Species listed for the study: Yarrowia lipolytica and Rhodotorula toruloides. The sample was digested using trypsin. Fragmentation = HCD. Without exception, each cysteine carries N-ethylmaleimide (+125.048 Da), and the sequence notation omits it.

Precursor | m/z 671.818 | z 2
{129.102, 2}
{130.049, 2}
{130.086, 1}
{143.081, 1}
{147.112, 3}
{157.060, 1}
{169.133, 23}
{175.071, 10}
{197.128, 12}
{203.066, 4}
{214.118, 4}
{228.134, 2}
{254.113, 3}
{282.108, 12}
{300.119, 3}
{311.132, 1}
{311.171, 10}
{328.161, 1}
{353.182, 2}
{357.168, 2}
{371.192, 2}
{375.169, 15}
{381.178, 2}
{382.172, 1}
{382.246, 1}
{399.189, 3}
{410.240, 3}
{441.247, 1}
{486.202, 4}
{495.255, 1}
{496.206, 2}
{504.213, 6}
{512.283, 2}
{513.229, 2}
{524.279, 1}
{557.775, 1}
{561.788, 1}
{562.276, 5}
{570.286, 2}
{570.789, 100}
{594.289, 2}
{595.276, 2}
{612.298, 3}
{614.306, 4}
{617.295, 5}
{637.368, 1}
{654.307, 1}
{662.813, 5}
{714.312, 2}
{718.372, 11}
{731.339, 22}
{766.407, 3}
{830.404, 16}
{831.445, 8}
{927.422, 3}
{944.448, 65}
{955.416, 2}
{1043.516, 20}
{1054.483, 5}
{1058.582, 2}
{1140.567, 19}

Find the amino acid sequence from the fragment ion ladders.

The 2+ precursor ion, m/z 671.818, has neutral mass 1341.621 Da.

y ladder, starting at 19.018 for water plus a proton, read from the C-terminus:
y1 147.112: +128.094 = K
y2 375.169: +228.057 = C(+125.05)
y3 504.213: +129.044 = E
y4 617.295: +113.082 = L/I
y5 731.339: +114.044 = N
y6 830.404: +99.065 = V
y7 944.448: +114.044 = N
y8 1043.516: +99.068 = V
y9 1140.567: +97.051 = P
From the final y ion to the full peptide (MH+): 202.06 = a gap, perhaps A + M, or D + S

b series | from N-terminus | start H+ (1.007):
b2 203.066: +202.059 = a gap, perhaps A + M, or D + S
b3 300.119: +97.053 = P
b4 399.189: +99.070 = V
b5 513.229: +114.040 = N
b6 612.298: +99.069 = V

Result: <gap 202.059>PVNVNLECK, incomplete where a mass is shown. Leu and Ile weigh the same, so both are written L.

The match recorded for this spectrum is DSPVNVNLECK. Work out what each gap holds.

202.059: DS, 202.059 by calculation
The peptide's calculated mass is 1341.623 Da.

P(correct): 99%
Peak labels: 570.79 [y9++], 944.45 [y7], 169.13 [internal PV-CO], 731.34 [y5], 1043.52 [y8], 1140.57 [y9], 830.40 [y6], 375.17 [y2], 197.13 [internal PV], 282.11 [b3-H2O], 311.17 [internal PVN], 175.07 [a2], 504.21 [y3], 617.30 [y4], 562.28 [y9-NH3++], 662.81 [parent-H2O++], 203.07 [b2], 486.20 [y3-H2O], 614.31 [y10++], 214.12 [internal VN], 300.12 [b3], 147.11 [y1], 927.42 [y7-NH3], 399.19 [b4], 410.24 [internal PVNV], 612.30 [b6], 371.19 [a4], 129.10 [y1-H2O], 381.18 [b4-H2O], 714.31 [y5-NH3], 595.28 [b6-NH3], 496.21 [b5-NH3], 594.29 [b6-H2O], 357.17 [y5-H2O++], 228.13 [internal NL], 513.23 [b5], 637.37 [internal PVNVNL], 328.16 [internal NVN], 441.25 [internal NVNL], 524.28 [internal PVNVN], 130.09 [y1-NH3], 561.79 [y9-H2O++]